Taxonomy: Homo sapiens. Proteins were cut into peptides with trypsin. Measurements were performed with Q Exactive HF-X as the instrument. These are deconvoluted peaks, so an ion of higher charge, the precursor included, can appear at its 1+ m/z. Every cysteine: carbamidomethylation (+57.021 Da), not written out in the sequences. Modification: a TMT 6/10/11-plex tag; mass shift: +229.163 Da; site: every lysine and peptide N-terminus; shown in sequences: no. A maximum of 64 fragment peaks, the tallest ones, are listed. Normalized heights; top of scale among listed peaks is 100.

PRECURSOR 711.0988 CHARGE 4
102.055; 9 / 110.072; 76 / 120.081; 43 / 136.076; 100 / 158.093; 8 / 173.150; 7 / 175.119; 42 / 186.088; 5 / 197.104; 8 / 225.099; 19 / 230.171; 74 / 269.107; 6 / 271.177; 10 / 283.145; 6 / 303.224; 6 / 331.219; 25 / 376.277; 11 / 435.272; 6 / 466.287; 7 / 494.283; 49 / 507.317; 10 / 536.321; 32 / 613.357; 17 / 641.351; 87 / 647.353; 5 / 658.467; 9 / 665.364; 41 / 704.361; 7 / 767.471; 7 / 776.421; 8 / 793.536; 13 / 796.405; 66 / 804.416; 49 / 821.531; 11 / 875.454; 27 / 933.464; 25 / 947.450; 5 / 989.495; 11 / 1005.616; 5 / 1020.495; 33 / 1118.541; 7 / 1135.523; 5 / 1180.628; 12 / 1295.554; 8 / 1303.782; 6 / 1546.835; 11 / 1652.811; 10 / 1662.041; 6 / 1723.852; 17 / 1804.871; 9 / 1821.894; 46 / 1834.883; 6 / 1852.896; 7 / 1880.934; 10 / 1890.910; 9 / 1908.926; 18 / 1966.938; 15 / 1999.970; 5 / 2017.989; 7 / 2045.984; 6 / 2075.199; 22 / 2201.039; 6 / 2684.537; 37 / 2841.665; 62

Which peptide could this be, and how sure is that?
TYFYANEAKCDSHMETFLR
Chance of being right: 0.99

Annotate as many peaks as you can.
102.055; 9 Imm-E / 110.072; 76 Imm-H / 120.081; 43 Imm-F / 136.076; 100 Imm-Y / 158.093; 8 y1-NH3+ / 173.150; 7 n/a / 175.119; 42 y1+ / 186.088; 5 internal AN / 197.104; 8 internal SH-CO / 225.099; 19 internal SH / 230.171; 74 tag ion / 269.107; 6 internal HM / 271.177; 10 y2-NH3+ / 283.145; 6 n/a / 303.224; 6 a1+ / 331.219; 25 b1+ / 376.277; 11 n/a / 435.272; 6 y3+ / 466.287; 7 a2+ / 494.283; 49 b2+ / 507.317; 10 n/a / 536.321; 32 y4+ / 613.357; 17 a3+ / 641.351; 87 b3+ / 647.353; 5 y5-H2O+ / 658.467; 9 n/a / 665.364; 41 y5+ / 704.361; 7 internal AKCD / 767.471; 7 n/a / 776.421; 8 a4+ / 793.536; 13 n/a / 796.405; 66 y6+ / 804.416; 49 b4+ / 821.531; 11 n/a / 875.454; 27 b5+ / 933.464; 25 y7+ / 947.450; 5 n/a / 989.495; 11 b6+ / 1005.616; 5 n/a / 1020.495; 33 y8+ / 1118.541; 7 b7+ / 1135.523; 5 y9+ / 1180.628; 12 n/a / 1295.554; 8 y10+ / 1303.782; 6 n/a / 1546.835; 11 b9+ / 1652.811; 10 y11+ / 1662.041; 6 n/a / 1723.852; 17 y12+ / 1804.871; 9 b11-NH3+ / 1821.894; 46 b11+ / 1834.883; 6 y13-H2O+ / 1852.896; 7 y13+ / 1880.934; 10 a12+ / 1890.910; 9 b12-H2O+ / 1908.926; 18 b12+ / 1966.938; 15 y14+ / 1999.970; 5 n/a / 2017.989; 7 a13+ / 2045.984; 6 b13+ / 2075.199; 22 n/a / 2201.039; 6 y16+ / 2684.537; 37 n/a / 2841.665; 62 n/a

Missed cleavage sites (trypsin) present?
Uncut after K9; total 1.